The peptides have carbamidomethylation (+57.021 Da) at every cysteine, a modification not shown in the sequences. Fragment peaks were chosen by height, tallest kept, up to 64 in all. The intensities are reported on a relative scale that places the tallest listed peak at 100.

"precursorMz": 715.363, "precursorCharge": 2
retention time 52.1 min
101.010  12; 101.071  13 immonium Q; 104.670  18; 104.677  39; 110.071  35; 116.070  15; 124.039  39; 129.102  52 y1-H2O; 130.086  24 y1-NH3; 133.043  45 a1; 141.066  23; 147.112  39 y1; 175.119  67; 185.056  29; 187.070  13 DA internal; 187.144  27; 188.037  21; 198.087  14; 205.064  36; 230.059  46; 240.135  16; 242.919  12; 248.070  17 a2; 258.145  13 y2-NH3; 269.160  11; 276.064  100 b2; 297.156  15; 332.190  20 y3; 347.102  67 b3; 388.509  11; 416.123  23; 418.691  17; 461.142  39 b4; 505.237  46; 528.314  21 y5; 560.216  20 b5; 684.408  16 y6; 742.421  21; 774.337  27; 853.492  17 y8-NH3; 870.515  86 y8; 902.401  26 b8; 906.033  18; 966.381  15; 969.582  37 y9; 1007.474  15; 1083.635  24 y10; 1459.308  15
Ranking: {"CDANVSVRPVGQK": 0.99}
Formula: C58H100N20O20S
Calculated mass: 1428.7143 Da
Intensity explained: 50%
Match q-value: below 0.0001

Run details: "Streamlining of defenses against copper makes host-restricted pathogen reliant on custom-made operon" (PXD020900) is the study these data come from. The sample is from Bordetella bronchiseptica. Sample details: material: cells; medium: Stainer-Scholte medium. The peptides come from proteins digested with trypsin. MS/MS acquired on Q Exactive.